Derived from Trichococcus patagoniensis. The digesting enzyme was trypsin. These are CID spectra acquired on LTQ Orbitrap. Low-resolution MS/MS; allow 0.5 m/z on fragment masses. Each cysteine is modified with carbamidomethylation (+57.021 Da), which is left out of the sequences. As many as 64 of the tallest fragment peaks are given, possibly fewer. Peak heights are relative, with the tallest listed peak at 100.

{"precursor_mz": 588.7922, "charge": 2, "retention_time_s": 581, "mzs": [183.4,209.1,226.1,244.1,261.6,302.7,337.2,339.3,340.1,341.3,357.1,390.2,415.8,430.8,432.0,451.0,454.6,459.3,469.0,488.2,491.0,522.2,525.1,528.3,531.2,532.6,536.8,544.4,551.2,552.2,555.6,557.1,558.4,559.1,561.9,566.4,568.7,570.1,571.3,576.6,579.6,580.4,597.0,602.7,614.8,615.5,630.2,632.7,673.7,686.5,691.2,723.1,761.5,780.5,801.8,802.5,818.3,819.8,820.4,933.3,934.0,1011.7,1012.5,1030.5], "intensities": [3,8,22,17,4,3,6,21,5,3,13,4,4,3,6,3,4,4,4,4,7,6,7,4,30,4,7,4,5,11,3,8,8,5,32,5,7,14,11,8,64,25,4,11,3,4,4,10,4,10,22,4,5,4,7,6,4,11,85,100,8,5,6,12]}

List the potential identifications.
#1 DKIEEATGGEK (confidence 0.99)

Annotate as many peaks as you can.
933.3 y9; 820.4 y8; 579.6 prec-H2O++; 561.9 y6; 531.2 y10++; 691.2 y7; 226.1 b2-H2O; 339.3 b3-H2O; 244.1 b2; 357.1 b3; 1030.5 b10; 686.5 b6; 491.0 y5; 1012.5 b10-H2O; 390.2 y4

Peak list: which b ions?
b2, b3, b6 and b10.

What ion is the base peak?
At m/z 933.3: y9, corresponding to the last 9 residues (IEEATGGEK), charge 1+.

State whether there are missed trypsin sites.
1, C-terminal to K2.